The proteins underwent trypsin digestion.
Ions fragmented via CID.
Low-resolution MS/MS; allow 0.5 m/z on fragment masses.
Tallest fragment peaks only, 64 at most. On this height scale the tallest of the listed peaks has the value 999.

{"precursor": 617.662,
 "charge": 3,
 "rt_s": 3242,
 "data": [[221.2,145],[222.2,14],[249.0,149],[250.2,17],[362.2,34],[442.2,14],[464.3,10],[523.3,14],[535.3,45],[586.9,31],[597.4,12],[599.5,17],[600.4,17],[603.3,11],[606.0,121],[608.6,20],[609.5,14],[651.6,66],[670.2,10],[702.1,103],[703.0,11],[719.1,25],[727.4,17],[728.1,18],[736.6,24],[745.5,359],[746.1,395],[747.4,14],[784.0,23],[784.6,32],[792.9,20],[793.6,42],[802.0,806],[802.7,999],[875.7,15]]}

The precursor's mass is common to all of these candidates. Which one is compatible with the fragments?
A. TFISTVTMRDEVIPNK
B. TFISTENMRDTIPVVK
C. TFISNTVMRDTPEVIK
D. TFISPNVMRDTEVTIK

Choice B, TFISTENMRDTIPVVK. How many b and y ions match? 8 for A, 12 for B, 6 for C and 7 for D.

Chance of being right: 99%
Peak labels:
- y14++, 802.0
- y13++, 745.5
- b2, 249.0
- a2, 221.2
- y12++, 702.1
- y11++, 651.6
- y14+++, 535.3
- b3, 362.2
- y10++, 586.9
- y14-H2O++, 792.9